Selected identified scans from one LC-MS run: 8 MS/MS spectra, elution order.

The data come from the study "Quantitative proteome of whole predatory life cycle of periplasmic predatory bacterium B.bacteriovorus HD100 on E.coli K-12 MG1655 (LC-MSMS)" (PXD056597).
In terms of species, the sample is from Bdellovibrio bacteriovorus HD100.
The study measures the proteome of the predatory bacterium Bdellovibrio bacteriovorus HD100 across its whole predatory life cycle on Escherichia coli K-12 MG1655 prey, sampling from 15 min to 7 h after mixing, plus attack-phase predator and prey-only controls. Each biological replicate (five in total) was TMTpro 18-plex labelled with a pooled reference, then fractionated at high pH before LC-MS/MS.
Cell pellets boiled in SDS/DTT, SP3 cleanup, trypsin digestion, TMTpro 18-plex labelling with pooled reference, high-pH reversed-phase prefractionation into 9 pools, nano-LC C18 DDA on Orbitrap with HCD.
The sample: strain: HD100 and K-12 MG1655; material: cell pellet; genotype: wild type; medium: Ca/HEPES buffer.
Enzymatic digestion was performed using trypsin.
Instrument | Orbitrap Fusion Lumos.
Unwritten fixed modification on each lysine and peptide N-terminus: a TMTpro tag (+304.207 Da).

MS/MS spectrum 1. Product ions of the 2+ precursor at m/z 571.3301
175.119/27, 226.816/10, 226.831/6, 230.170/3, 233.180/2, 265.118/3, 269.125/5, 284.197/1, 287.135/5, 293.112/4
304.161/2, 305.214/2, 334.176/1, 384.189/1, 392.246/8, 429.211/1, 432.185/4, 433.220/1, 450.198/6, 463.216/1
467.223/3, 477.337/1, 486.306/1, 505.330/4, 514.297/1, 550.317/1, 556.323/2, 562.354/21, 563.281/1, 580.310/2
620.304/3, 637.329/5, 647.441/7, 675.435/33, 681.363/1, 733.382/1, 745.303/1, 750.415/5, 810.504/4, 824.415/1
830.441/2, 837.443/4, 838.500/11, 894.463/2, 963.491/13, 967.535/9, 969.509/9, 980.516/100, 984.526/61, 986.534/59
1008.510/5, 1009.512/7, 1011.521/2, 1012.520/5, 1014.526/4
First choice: SLGLYER
Est. probability: 0.99
Could also be: none
Calculated mass: 1140.6464 Da
Mass error: -0.6 ppm
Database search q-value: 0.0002
Precursor neutral mass: 1140.646 Da
Identified fragments:
175.119/27 y1, 226.816/10 unknown, 226.831/6 unknown, 230.170/3 unknown, 233.180/2 unknown, 265.118/3 unknown, 269.125/5 unknown, 284.197/1 LGL internal, 287.135/5 y2-NH3, 293.112/4 unknown
304.161/2 y2, 305.214/2 intact tag, 334.176/1 GLY internal, 384.189/1 unknown, 392.246/8 b1, 429.211/1 unknown, 432.185/4 unknown, 433.220/1 unknown, 450.198/6 y3-NH3, 463.216/1 GLYE internal
467.223/3 y3, 477.337/1 a2, 486.306/1 unknown, 505.330/4 b2, 514.297/1 unknown, 550.317/1 unknown, 556.323/2 unknown, 562.354/21 b3, 563.281/1 y4-NH3, 580.310/2 y4
620.304/3 y5-NH3, 637.329/5 y5, 647.441/7 a4, 675.435/33 b4, 681.363/1 unknown, 733.382/1 y6-NH3, 745.303/1 unknown, 750.415/5 y6, 810.504/4 a5, 824.415/1 unknown
830.441/2 unknown, 837.443/4 unknown, 838.500/11 b5, 894.463/2 unknown, 963.491/13 unknown, 967.535/9 b6, 969.509/9 unknown, 980.516/100 unknown, 984.526/61 unknown, 986.534/59 unknown
1008.510/5 unknown, 1009.512/7 unknown, 1011.521/2 unknown, 1012.520/5 unknown, 1014.526/4 unknown

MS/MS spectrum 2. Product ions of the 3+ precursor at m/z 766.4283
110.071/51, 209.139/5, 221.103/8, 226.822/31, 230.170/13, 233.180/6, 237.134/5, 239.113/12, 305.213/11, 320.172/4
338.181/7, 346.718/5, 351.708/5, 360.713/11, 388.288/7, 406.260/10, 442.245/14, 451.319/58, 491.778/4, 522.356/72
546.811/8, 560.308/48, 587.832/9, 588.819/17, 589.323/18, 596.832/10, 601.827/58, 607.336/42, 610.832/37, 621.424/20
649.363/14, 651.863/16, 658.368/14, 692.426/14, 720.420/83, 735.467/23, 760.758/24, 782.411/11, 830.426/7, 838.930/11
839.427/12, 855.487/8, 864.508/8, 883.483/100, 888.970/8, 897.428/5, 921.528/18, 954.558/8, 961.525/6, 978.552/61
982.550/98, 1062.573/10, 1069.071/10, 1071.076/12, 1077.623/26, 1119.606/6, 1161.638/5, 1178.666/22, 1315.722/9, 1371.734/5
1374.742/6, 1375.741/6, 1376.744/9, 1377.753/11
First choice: TNSIYVHTVGGENVAK
Est. probability: 0.99
Could also be: none
Calculated mass: 2296.2672 Da
Mass error: -1.8 ppm
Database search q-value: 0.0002
Precursor neutral mass: 2296.263 Da
Identified fragments:
110.071/51 immonium H, 209.139/5 VH-CO internal, 221.103/8 HT-H2O internal, 226.822/31 unknown, 230.170/13 unknown, 233.180/6 unknown, 237.134/5 VH internal, 239.113/12 HT internal, 305.213/11 intact tag, 320.172/4 VHT-H2O internal
338.181/7 VHT internal, 346.718/5 unknown, 351.708/5 unknown, 360.713/11 unknown, 388.288/7 unknown, 406.260/10 b1, 442.245/14 unknown, 451.319/58 y1, 491.778/4 unknown, 522.356/72 y2
546.811/8 unknown, 560.308/48 b7^2, 587.832/9 unknown, 588.819/17 unknown, 589.323/18 b3-H2O, 596.832/10 unknown, 601.827/58 b8-H2O^2, 607.336/42 b3, 610.832/37 b8^2, 621.424/20 y3
649.363/14 y10-H2O^2, 651.863/16 unknown, 658.368/14 y10^2, 692.426/14 a4, 720.420/83 b4, 735.467/23 y4, 760.758/24 parent-NH3^3, 782.411/11 unknown, 830.426/7 unknown, 838.930/11 b13^2
839.427/12 b13^2 13C, 855.487/8 a5, 864.508/8 y5, 883.483/100 b5, 888.970/8 unknown, 897.428/5 unknown, 921.528/18 y6, 954.558/8 a6, 961.525/6 y7-NH3, 978.552/61 y7
982.550/98 b6, 1062.573/10 unknown, 1069.071/10 unknown, 1071.076/12 unknown, 1077.623/26 y8, 1119.606/6 b7, 1161.638/5 y9-NH3, 1178.666/22 y9, 1315.722/9 y10, 1371.734/5 unknown
1374.742/6 unknown, 1375.741/6 unknown, 1376.744/9 b10, 1377.753/11 b10 13C

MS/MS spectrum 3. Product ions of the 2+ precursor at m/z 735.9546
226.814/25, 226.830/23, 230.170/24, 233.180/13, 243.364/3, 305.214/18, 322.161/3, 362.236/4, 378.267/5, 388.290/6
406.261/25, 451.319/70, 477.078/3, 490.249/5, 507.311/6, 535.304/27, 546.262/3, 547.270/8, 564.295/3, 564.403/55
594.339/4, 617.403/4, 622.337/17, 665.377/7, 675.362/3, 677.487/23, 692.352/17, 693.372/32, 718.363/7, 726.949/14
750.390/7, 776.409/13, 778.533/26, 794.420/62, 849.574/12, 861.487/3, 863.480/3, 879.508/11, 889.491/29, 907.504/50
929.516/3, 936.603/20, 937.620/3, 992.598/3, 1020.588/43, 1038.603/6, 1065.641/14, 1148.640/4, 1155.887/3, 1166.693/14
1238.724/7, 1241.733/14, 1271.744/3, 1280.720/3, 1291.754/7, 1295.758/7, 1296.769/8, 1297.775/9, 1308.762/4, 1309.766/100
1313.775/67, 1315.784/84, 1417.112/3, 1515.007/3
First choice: TESATILK
Est. probability: 0.99
Could also be: none
Calculated mass: 1469.8950 Da
Mass error: -0.3 ppm
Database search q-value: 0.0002
Precursor neutral mass: 1469.895 Da
Identified fragments:
226.814/25 unknown, 226.830/23 unknown, 230.170/24 unknown, 233.180/13 unknown, 243.364/3 unknown, 305.214/18 intact tag, 322.161/3 unknown, 362.236/4 unknown, 378.267/5 a1, 388.290/6 unknown
406.261/25 b1, 451.319/70 y1, 477.078/3 unknown, 490.249/5 unknown, 507.311/6 a2, 535.304/27 b2, 546.262/3 unknown, 547.270/8 unknown, 564.295/3 unknown, 564.403/55 y2
594.339/4 a3, 617.403/4 unknown, 622.337/17 b3, 665.377/7 a4, 675.362/3 b4-H2O, 677.487/23 y3, 692.352/17 unknown, 693.372/32 b4, 718.363/7 unknown, 726.949/14 parent-H2O^2
750.390/7 unknown, 776.409/13 b5-H2O, 778.533/26 y4, 794.420/62 b5, 849.574/12 y5, 861.487/3 unknown, 863.480/3 unknown, 879.508/11 a6, 889.491/29 b6-H2O, 907.504/50 b6
929.516/3 unknown, 936.603/20 y6, 937.620/3 unknown, 992.598/3 a7, 1020.588/43 b7, 1038.603/6 unknown, 1065.641/14 y7, 1148.640/4 unknown, 1155.887/3 unknown, 1166.693/14 unknown
1238.724/7 unknown, 1241.733/14 unknown, 1271.744/3 unknown, 1280.720/3 unknown, 1291.754/7 unknown, 1295.758/7 unknown, 1296.769/8 unknown, 1297.775/9 unknown, 1308.762/4 unknown, 1309.766/100 unknown
1313.775/67 unknown, 1315.784/84 unknown, 1417.112/3 unknown, 1515.007/3 unknown

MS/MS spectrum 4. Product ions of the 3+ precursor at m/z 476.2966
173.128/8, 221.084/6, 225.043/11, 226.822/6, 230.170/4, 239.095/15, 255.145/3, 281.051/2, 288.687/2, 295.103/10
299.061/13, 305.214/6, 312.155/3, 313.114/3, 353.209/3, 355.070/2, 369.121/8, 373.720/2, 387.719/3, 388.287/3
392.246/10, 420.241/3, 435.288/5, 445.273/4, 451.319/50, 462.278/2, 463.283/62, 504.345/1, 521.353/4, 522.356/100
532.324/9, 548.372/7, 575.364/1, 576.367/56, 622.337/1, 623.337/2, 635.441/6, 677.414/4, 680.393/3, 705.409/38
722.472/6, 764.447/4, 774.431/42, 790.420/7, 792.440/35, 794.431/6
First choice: SAIESIAK
Est. probability: 0.99
Could also be: none
Calculated mass: 1425.8688 Da
Mass error: -0.6 ppm
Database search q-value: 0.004
Precursor neutral mass: 1425.868 Da
Identified fragments:
173.128/8 unknown, 221.084/6 unknown, 225.043/11 unknown, 226.822/6 unknown, 230.170/4 unknown, 239.095/15 unknown, 255.145/3 unknown, 281.051/2 unknown, 288.687/2 unknown, 295.103/10 unknown
299.061/13 unknown, 305.214/6 intact tag, 312.155/3 unknown, 313.114/3 unknown, 353.209/3 unknown, 355.070/2 unknown, 369.121/8 unknown, 373.720/2 unknown, 387.719/3 unknown, 388.287/3 unknown
392.246/10 b1, 420.241/3 unknown, 435.288/5 a2, 445.273/4 b2-H2O, 451.319/50 y1, 462.278/2 unknown, 463.283/62 b2, 504.345/1 y2-H2O, 521.353/4 unknown, 522.356/100 y2
532.324/9 unknown, 548.372/7 a3, 575.364/1 unknown, 576.367/56 b3, 622.337/1 unknown, 623.337/2 unknown, 635.441/6 y3, 677.414/4 a4, 680.393/3 unknown, 705.409/38 b4
722.472/6 y4, 764.447/4 a5, 774.431/42 b5-H2O, 790.420/7 unknown, 792.440/35 b5, 794.431/6 unknown

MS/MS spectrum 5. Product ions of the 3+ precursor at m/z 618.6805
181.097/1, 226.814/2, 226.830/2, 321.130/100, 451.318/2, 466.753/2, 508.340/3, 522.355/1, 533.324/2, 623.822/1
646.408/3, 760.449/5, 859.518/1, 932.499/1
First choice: LDLNVPM(ox)ENGK
Est. probability: 0.90
Could also be: none
Calculated mass: 1853.0214 Da
Mass error: -0.9 ppm
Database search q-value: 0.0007
Precursor neutral mass: 1853.020 Da
Identified fragments:
181.097/1 unknown, 226.814/2 unknown, 226.830/2 unknown, 321.130/100 unknown, 451.318/2 y1, 466.753/2 unknown, 508.340/3 y2, 522.355/1 unknown, 533.324/2 b2, 623.822/1 unknown
646.408/3 b3, 760.449/5 b4, 859.518/1 b5, 932.499/1 unknown

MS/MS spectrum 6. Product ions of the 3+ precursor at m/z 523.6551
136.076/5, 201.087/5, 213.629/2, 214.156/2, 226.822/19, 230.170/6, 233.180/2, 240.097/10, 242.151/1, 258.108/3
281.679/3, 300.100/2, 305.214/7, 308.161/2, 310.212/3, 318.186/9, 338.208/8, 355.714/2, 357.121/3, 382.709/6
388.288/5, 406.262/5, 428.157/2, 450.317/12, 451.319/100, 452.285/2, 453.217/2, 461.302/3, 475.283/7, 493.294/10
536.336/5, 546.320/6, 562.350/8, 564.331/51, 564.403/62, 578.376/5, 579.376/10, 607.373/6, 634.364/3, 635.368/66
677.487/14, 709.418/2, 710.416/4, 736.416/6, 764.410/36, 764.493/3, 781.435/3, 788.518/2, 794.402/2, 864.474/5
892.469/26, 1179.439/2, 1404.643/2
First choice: TSAAEQLLK
Est. probability: 0.99
Could also be: none
Calculated mass: 1567.9431 Da
Mass error: +0.3 ppm
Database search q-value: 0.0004
Precursor neutral mass: 1567.943 Da
Identified fragments:
136.076/5 unknown, 201.087/5 AE internal, 213.629/2 unknown, 214.156/2 QL-CO internal, 226.822/19 unknown, 230.170/6 unknown, 233.180/2 unknown, 240.097/10 EQ-H2O internal, 242.151/1 QL internal, 258.108/3 EQ internal
281.679/3 unknown, 300.100/2 unknown, 305.214/7 intact tag, 308.161/2 unknown, 310.212/3 unknown, 318.186/9 unknown, 338.208/8 unknown, 355.714/2 unknown, 357.121/3 unknown, 382.709/6 unknown
388.288/5 unknown, 406.262/5 b1, 428.157/2 unknown, 450.317/12 unknown, 451.319/100 y1, 452.285/2 unknown, 453.217/2 unknown, 461.302/3 unknown, 475.283/7 b2-H2O, 493.294/10 b2
536.336/5 a3, 546.320/6 b3-H2O, 562.350/8 unknown, 564.331/51 b3, 564.403/62 y2, 578.376/5 unknown, 579.376/10 unknown, 607.373/6 a4, 634.364/3 unknown, 635.368/66 b4
677.487/14 y3, 709.418/2 unknown, 710.416/4 unknown, 736.416/6 a5, 764.410/36 b5, 764.493/3 unknown, 781.435/3 unknown, 788.518/2 y4-NH3, 794.402/2 unknown, 864.474/5 a6
892.469/26 b6, 1179.439/2 unknown, 1404.643/2 unknown

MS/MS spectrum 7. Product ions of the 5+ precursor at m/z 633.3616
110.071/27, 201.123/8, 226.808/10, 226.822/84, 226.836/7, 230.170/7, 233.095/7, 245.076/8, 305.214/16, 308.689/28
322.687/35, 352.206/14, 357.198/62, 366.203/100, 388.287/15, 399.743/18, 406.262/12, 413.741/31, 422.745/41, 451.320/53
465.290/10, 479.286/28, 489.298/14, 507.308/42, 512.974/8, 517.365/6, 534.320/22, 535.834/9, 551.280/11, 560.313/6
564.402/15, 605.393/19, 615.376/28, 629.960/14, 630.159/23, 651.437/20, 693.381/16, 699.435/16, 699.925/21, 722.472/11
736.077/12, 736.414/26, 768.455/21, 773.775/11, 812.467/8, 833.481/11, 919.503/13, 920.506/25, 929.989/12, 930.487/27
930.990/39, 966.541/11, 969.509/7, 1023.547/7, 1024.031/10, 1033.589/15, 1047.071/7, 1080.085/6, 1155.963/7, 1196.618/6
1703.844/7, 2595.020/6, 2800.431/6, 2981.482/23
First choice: TTHSLLIADELEHKDEASLK
Est. probability: 0.99
Could also be: none
Calculated mass: 3161.7754 Da
Mass error: -1.2 ppm
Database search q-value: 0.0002
Precursor neutral mass: 3161.772 Da
Identified fragments:
110.071/27 immonium H, 201.123/8 SL internal, 226.808/10 unknown, 226.822/84 unknown, 226.836/7 unknown, 230.170/7 unknown, 233.095/7 unknown, 245.076/8 DE internal, 305.214/16 intact tag, 308.689/28 unknown
322.687/35 b3^2, 352.206/14 unknown, 357.198/62 b4-H2O^2, 366.203/100 b4^2, 388.287/15 unknown, 399.743/18 unknown, 406.262/12 b1, 413.741/31 b5-H2O^2, 422.745/41 b5^2, 451.320/53 y1
465.290/10 unknown, 479.286/28 b6^2, 489.298/14 b2-H2O, 507.308/42 b2, 512.974/8 unknown, 517.365/6 unknown, 534.320/22 unknown, 535.834/9 b7^2, 551.280/11 unknown, 560.313/6 unknown
564.402/15 y2, 605.393/19 unknown, 615.376/28 unknown, 629.960/14 parent-NH3^5, 630.159/23 parent-NH3^5 13C, 651.437/20 y3, 693.381/16 b10^2, 699.435/16 unknown, 699.925/21 y7^2, 722.472/11 y4
736.077/12 y14^3, 736.414/26 y14^3 13C, 768.455/21 y8^2, 773.775/11 y15^3, 812.467/8 unknown, 833.481/11 unknown, 919.503/13 unknown, 920.506/25 unknown, 929.989/12 unknown, 930.487/27 unknown
930.990/39 unknown, 966.541/11 y6, 969.509/7 unknown, 1023.547/7 unknown, 1024.031/10 unknown, 1033.589/15 unknown, 1047.071/7 y13^2, 1080.085/6 unknown, 1155.963/7 unknown, 1196.618/6 unknown
1703.844/7 unknown, 2595.020/6 unknown, 2800.431/6 unknown, 2981.482/23 unknown

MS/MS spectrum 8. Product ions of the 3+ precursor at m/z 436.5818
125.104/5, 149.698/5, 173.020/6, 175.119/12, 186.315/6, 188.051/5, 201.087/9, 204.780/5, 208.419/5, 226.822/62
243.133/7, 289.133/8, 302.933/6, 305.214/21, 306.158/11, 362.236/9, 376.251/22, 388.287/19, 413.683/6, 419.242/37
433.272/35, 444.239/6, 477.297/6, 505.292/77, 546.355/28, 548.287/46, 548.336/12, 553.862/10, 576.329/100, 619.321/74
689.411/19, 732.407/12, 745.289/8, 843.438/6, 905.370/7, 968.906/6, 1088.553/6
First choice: AEALAEIMR
Est. probability: 0.99
Could also be: none
Calculated mass: 1306.7240 Da
Mass error: -0.3 ppm
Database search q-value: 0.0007
Precursor neutral mass: 1306.724 Da
Identified fragments:
125.104/5 unknown, 149.698/5 unknown, 173.020/6 unknown, 175.119/12 y1, 186.315/6 unknown, 188.051/5 unknown, 201.087/9 EA internal, 204.780/5 unknown, 208.419/5 unknown, 226.822/62 unknown
243.133/7 EI internal, 289.133/8 y2-NH3, 302.933/6 unknown, 305.214/21 intact tag, 306.158/11 y2, 362.236/9 unknown, 376.251/22 b1, 388.287/19 unknown, 413.683/6 unknown, 419.242/37 y3
433.272/35 unknown, 444.239/6 unknown, 477.297/6 a2, 505.292/77 b2, 546.355/28 unknown, 548.287/46 y4, 548.336/12 a3, 553.862/10 unknown, 576.329/100 b3, 619.321/74 y5
689.411/19 b4, 732.407/12 y6, 745.289/8 unknown, 843.438/6 unknown, 905.370/7 unknown, 968.906/6 unknown, 1088.553/6 unknown